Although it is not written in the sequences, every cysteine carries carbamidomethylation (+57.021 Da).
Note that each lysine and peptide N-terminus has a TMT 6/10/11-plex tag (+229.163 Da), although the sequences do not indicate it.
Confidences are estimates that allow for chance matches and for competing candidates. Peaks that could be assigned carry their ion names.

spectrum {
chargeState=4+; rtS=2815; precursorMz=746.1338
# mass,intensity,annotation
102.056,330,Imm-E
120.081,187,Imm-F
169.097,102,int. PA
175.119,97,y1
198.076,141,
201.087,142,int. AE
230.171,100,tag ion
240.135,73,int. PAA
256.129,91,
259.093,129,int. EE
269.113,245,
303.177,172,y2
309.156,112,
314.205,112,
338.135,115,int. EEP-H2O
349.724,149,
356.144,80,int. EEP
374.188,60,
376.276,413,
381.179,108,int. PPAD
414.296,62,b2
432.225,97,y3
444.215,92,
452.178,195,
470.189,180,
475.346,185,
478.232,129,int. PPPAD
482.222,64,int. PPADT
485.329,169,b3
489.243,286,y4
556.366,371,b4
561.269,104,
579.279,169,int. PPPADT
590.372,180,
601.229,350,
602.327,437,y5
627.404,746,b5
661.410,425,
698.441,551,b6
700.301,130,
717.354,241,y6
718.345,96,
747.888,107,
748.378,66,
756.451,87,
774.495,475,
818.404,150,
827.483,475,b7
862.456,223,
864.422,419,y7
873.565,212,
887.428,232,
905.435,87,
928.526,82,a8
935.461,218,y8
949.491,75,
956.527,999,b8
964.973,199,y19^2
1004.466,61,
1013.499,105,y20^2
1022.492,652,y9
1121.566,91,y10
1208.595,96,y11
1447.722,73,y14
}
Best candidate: ALAAAAEEPPPADTPAASVSAFDLGEQR, probability 0.99
Modifications: only the fixed ones; Formula: C127[13C]4H206N33[15N]O45; Intensity explained: 62%; Bond coverage: 20 of 27; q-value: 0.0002; Observed mass: 2980.506 Da

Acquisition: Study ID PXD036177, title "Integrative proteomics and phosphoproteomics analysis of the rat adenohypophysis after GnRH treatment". The sample material stems from Rattus norvegicus. Sample conditions: material: adenohypophysis; multiplexed conditions: negative control and GnRH (gonadorelin) treated. Digested with trypsin. Acquisition details: instrument Q Exactive HF, fragmentation HCD.